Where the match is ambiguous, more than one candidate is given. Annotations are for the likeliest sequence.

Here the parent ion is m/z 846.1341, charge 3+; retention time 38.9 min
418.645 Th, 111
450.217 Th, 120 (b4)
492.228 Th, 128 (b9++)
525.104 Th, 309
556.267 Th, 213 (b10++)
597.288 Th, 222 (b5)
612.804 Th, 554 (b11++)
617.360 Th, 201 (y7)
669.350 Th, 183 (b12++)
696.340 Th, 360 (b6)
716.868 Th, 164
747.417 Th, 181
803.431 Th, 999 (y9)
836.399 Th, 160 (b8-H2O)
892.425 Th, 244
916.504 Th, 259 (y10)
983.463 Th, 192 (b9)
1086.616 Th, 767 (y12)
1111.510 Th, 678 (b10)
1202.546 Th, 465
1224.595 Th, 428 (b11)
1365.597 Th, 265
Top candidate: [Formyl]-LGHNFVGTEQILLGLIGEGTGIAAK (confidence 0.40)

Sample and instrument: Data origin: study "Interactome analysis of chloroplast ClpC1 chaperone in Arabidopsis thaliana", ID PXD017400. Organism of origin: Arabidopsis thaliana. Sample conditions: material: rosette leaf, StrepTactin affinity eluate. enzyme=trypsin. Spectra were acquired on Q Exactive.